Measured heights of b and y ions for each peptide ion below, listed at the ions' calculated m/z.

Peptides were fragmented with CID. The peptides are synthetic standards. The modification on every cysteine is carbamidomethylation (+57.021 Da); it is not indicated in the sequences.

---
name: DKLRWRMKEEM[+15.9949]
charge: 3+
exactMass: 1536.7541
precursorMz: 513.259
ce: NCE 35
mz: [166.053, 179.110, 244.129, 257.161, 276.620, 295.096, 342.141, 350.200, 357.213, 420.191, 424.138, 428.251, 493.771, 513.231, 513.314, 552.233, 557.819, 591.281, 622.340, 647.823, 683.274, 686.861, 699.394, 711.871, 839.375, 855.495, 986.535, 1025.454, 1114.630]
ab: [7, 1, 1, 1, 1, 1, 1, 1, 1, 4, 1, 5, 7, 1, 1, 2, 13, 4, 23, 14, 3, 100, 1, 1, 1, 1, 1, 1, 1]
ion: ["y1", "b3^2", "b2", "b4^2", "y4^2", "y2", "y5^2", "b5^2", "b3", "y6^2", "y3", "b6^2", "b7^2", "y7^2", "b4", "y4", "b8^2", "y8^2", "b9^2", "y9^2", "y5", "b10^2", "b5", "y10^2", "y6", "b6", "b7", "y7", "b8"]

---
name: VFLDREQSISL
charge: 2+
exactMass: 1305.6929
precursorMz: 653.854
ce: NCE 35
mz: [219.134, 247.144, 316.182, 332.218, 360.228, 419.250, 444.732, 474.243, 475.255, 488.248, 530.785, 544.790, 547.309, 588.306, 604.320, 631.356, 676.351, 760.399, 832.452, 888.457, 947.479, 975.489, 1060.563, 1088.573, 1175.605, 1207.632]
ab: [40, 5, 1, 3, 2, 9, 2, 1, 2, 7, 31, 28, 4, 60, 3, 7, 1, 6, 3, 35, 8, 20, 13, 100, 2, 1]
ion: ["y2", "b2", "b5^2", "y3", "b3", "y4", "b7^2", "y8^2", "b4", "b8^2", "y9^2", "b9^2", "y5", "b10^2", "y10^2", "b5", "y6", "b6", "y7", "b7", "y8", "b8", "y9", "b9", "b10", "y10"]

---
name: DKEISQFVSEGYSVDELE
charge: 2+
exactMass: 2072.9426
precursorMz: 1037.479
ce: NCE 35
mz: [373.172, 390.187, 486.256, 505.214, 573.288, 582.283, 604.282, 691.314, 692.325, 701.346, 785.375, 842.889, 848.415, 854.378, 907.410, 911.399, 947.483, 963.952, 1127.474, 1163.558, 1220.579, 1226.542, 1373.611, 1383.643, 1470.675, 1501.669, 1569.743, 1588.701, 1684.770, 1701.785, 1813.813, 1830.828, 1926.897]
ab: [1, 2, 9, 7, 4, 1, 3, 15, 4, 13, 3, 7, 16, 9, 23, 36, 100, 44, 86, 44, 6, 20, 15, 39, 7, 5, 16, 15, 5, 1, 6, 3, 1]
ion: ["b3", "y3", "b4", "y4", "b5", "b10^2", "y5", "y6", "b12^2", "b6", "b14^2", "b15^2", "b7", "y7", "b16^2", "y8", "b8", "b17^2", "y10", "b10", "b11", "y11", "y12", "b12", "b13", "y13", "b14", "y14", "b15", "y15", "b16", "y16", "b17"]

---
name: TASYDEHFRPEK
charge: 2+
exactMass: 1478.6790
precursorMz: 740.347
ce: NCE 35
mz: [260.124, 276.155, 373.208, 407.222, 423.187, 471.743, 476.196, 529.257, 529.309, 538.214, 554.246, 610.788, 654.304, 667.257, 667.294, 676.378, 689.823, 804.316, 813.437, 942.479, 951.384, 1057.506, 1107.485, 1204.538, 1220.569, 1307.601, 1333.581, 1378.639]
ab: [2, 1, 21, 3, 1, 5, 1, 33, 33, 10, 2, 13, 77, 22, 22, 100, 13, 18, 40, 42, 19, 20, 45, 1, 5, 8, 3, 1]
ion: ["b3", "y2", "y3", "y6^2", "b4", "y7^2", "b8^2", "y8^2", "y4", "b5", "b9^2", "y9^2", "y10^2", "b6", "b11^2", "y5", "y11^2", "b7", "y6", "y7", "b8", "y8", "b9", "b10", "y9", "y10", "b11", "y11"]

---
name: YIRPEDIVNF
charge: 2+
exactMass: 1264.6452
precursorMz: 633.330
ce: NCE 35
mz: [277.155, 280.129, 379.198, 433.256, 444.235, 492.282, 493.769, 495.256, 530.309, 550.790, 551.798, 607.309, 659.351, 774.378, 833.404, 986.531, 989.505, 1100.573, 1102.589]
ab: [2, 29, 1, 1, 3, 3, 8, 3, 1, 100, 1, 4, 1, 1, 1, 17, 1, 7, 1]
ion: ["b2", "y2", "y3", "b3", "b7^2", "y4", "b8^2", "y8^2", "b4", "b9^2", "y9^2", "y5", "b5", "b6", "y7", "b8", "y8", "b9", "y9"]

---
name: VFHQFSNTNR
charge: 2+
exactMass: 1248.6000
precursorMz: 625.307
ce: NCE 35
mz: [175.119, 247.144, 289.162, 296.146, 330.169, 384.203, 390.210, 433.709, 481.230, 502.239, 504.252, 512.262, 538.251, 575.773, 591.284, 659.330, 738.353, 746.362, 860.405, 866.411, 961.453, 1003.470, 1075.496, 1150.539]
ab: [1, 1, 1, 1, 1, 15, 2, 1, 1, 100, 4, 11, 1, 13, 16, 7, 34, 2, 1, 35, 1, 7, 1, 1]
ion: ["y1", "b2", "y2", "y5^2", "b5^2", "b3", "y3", "y7^2", "b8^2", "y8^2", "y4", "b4", "b9^2", "y9^2", "y5", "b5", "y6", "b6", "b7", "y7", "b8", "y8", "b9", "y9"]

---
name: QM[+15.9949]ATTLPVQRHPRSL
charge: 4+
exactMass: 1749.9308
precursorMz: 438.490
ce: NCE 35
mz: [132.102, 188.121, 203.787, 219.134, 236.648, 276.101, 298.507, 305.177, 347.138, 363.881, 375.235, 383.228, 401.575, 427.224, 447.257, 448.186, 468.941, 472.288, 492.620, 496.791, 511.609, 540.619, 541.631, 545.317, 549.234, 571.803, 601.859, 609.347, 640.332, 652.383, 662.318, 738.426, 759.371, 858.439]
ab: [1, 1, 1, 1, 2, 1, 1, 1, 1, 76, 1, 1, 8, 3, 3, 1, 12, 2, 27, 6, 1, 1, 1, 100, 12, 1, 4, 1, 1, 2, 3, 1, 1, 1]
ion: ["y1", "y3^2", "y5^3", "y2", "y4^2", "b2", "y7^3", "y5^2", "b3", "y9^3", "y3", "y6^2", "y10^3", "b11^3", "y7^2", "b4", "y12^3", "y4", "y13^3", "y8^2", "b13^3", "b14^3", "y14^3", "y9^2", "b5", "b10^2", "y10^2", "y5", "b11^2", "y11^2", "b6", "y13^2", "b7", "b8"]

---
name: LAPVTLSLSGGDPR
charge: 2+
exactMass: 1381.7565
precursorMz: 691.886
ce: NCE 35
mz: [272.172, 282.181, 351.182, 381.250, 387.199, 444.220, 451.241, 482.297, 501.242, 551.299, 588.274, 595.381, 599.825, 635.344, 682.413, 701.358, 788.390, 795.497, 882.529, 901.474, 939.551, 996.572, 1002.521, 1101.590, 1111.599, 1198.643, 1208.652]
ab: [22, 1, 1, 2, 3, 4, 1, 2, 19, 1, 20, 8, 100, 2, 13, 7, 15, 9, 8, 5, 3, 4, 7, 1, 20, 3, 1]
ion: ["y2", "b3", "y7^2", "b4", "y3", "y4", "y9^2", "b5", "y5", "y11^2", "y6", "b6", "y12^2", "y13^2", "b7", "y7", "y8", "b8", "b9", "y9", "b10", "b11", "y10", "y11", "b12", "y12", "b13"]

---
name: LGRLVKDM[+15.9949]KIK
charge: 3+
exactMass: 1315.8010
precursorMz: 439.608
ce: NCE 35
mz: [147.113, 164.111, 171.113, 194.650, 220.653, 260.197, 268.167, 270.187, 325.681, 327.214, 334.234, 388.292, 389.728, 391.748, 439.262, 440.298, 465.266, 495.804, 529.313, 535.327, 539.366, 573.855, 585.855, 602.366, 650.354, 667.461, 778.449, 782.488, 877.518, 929.524, 990.602, 1057.619]
ab: [7, 1, 1, 1, 1, 4, 6, 2, 11, 9, 23, 9, 6, 52, 1, 2, 2, 2, 39, 12, 51, 3, 100, 10, 14, 16, 3, 7, 1, 1, 1, 1]
ion: ["y1", "b3^2", "b2", "y3^2", "b4^2", "y2", "y4^2", "b5^2", "y5^2", "b3", "b6^2", "y3", "y6^2", "b7^2", "y7^2", "b4", "b8^2", "y8^2", "b9^2", "y4", "b5", "y9^2", "b10^2", "y10^2", "y5", "b6", "y6", "b7", "y7", "b8", "y8", "b9"]

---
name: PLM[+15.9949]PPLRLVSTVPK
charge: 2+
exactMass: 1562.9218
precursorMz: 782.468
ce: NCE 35
mz: [244.166, 343.234, 358.180, 372.237, 411.239, 444.282, 450.287, 455.232, 467.781, 517.315, 531.314, 552.285, 555.356, 560.831, 603.882, 611.355, 630.382, 660.889, 665.369, 677.400, 709.415, 733.942, 743.466, 821.470, 899.567, 934.554, 1012.651, 1033.623, 1109.704, 1120.655, 1206.757, 1221.702, 1320.771, 1353.792, 1417.824]
ab: [29, 4, 15, 1, 1, 2, 1, 2, 1, 4, 5, 1, 3, 5, 10, 15, 4, 8, 3, 18, 6, 4, 5, 3, 2, 3, 1, 7, 3, 3, 28, 10, 100, 1, 1]
ion: ["y2", "y3", "b3", "y7^2", "b7^2", "y4", "y8^2", "b4", "b8^2", "b9^2", "y5", "b5", "y10^2", "b10^2", "y11^2", "b11^2", "y6", "b12^2", "b6", "y12^2", "b13^2", "y13^2", "y7", "b7", "y8", "b8", "y9", "b9", "y10", "b10", "y11", "b11", "b12", "y12", "b13"]

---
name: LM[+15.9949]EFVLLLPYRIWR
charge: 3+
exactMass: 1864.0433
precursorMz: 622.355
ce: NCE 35
mz: [175.119, 181.103, 261.127, 315.695, 361.198, 390.169, 397.227, 445.753, 474.282, 502.295, 537.238, 558.837, 615.380, 630.383, 636.306, 664.914, 696.391, 738.448, 749.390, 802.969, 845.973, 862.474, 876.487, 890.500, 975.558, 1003.584, 1072.611, 1116.668, 1235.674]
ab: [1, 1, 5, 1, 1, 3, 1, 5, 1, 4, 4, 9, 16, 1, 1, 16, 1, 23, 2, 100, 1, 1, 11, 1, 1, 1, 1, 1, 1]
ion: ["y1", "y2^2", "b2", "y4^2", "y2", "b3", "y5^2", "y6^2", "y3", "y7^2", "b4", "y8^2", "y9^2", "y4", "b5", "y10^2", "b11^2", "y11^2", "b6", "y12^2", "b13^2", "b7", "y13^2", "y6", "b8", "y7", "b9", "y8", "b10"]